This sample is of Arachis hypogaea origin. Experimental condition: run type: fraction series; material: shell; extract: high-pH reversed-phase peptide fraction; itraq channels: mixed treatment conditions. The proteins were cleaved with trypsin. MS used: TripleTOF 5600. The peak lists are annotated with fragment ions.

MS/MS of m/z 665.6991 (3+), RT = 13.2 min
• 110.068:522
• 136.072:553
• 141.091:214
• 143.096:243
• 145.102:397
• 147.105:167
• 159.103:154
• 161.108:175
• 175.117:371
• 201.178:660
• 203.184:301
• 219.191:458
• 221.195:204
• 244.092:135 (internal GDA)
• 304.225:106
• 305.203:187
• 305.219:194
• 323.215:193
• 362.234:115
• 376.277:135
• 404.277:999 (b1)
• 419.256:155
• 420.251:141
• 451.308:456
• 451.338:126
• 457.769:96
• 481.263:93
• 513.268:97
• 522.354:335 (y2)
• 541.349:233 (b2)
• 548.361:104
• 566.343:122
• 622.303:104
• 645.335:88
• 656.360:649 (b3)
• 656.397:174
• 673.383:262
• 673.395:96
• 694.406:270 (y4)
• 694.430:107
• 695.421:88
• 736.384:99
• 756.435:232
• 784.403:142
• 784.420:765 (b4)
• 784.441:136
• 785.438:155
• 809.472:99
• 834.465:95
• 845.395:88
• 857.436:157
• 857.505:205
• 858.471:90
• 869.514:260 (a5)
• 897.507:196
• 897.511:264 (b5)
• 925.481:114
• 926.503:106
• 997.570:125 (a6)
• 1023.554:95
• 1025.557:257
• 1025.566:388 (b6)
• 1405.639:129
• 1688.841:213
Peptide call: (itraq8)-VHDQIQLYGDAK(itraq8), 99%
Modifications: an iTRAQ 8-plex tag on the N-terminus and an iTRAQ 8-plex tag on K12; Calculated mass: 1994.1046 Da